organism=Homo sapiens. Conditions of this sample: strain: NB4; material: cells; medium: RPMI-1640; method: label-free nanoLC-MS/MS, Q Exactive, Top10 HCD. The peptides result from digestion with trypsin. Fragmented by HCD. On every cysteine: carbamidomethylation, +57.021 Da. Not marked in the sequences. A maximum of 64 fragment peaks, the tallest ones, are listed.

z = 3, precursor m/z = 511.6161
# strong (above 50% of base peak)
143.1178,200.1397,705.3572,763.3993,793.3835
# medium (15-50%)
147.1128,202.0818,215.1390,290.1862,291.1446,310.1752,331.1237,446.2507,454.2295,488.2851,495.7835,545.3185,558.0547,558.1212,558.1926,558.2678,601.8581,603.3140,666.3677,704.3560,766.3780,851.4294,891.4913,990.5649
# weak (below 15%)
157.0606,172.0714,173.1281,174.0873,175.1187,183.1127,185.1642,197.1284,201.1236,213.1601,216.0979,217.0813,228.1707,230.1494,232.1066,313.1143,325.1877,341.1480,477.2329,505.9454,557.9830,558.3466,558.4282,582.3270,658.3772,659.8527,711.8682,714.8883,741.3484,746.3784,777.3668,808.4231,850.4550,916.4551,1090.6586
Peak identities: y1 at 147.11 | y2 at 310.18 | y6 at 763.40 | y7 at 891.49 | y7++ at 446.25 | y8 at 990.56 | y8++ at 495.78 | y9++ at 545.32 | y10++ at 601.86 | b2 at 202.08 | b3 at 331.12 | y6-NH3 at 746.38 | b3-H2O at 313.11 | b8-NH3 at 850.46 | a2 at 174.09 | precursor-NH3+++ at 505.95 | int PNL at 325.19 | int PNLE at 454.23
Suggested sequence: NSEIVVKPNLEYK [almost certain]
PTMs: none
Monoisotopic mass: 1531.8246 Da
Precursor error: +1.2 ppm
Explained intensity: 34%
Bonds covered: 8 of 12
From protein: Pseudouridylate synthase PUS7L (PUS7L, Q9H0K6)
Location: 192-204
Organism: Homo sapiens
Neutral mass: 1531.826 Da
Order not shown by the fragments: N1-S2, P8-E11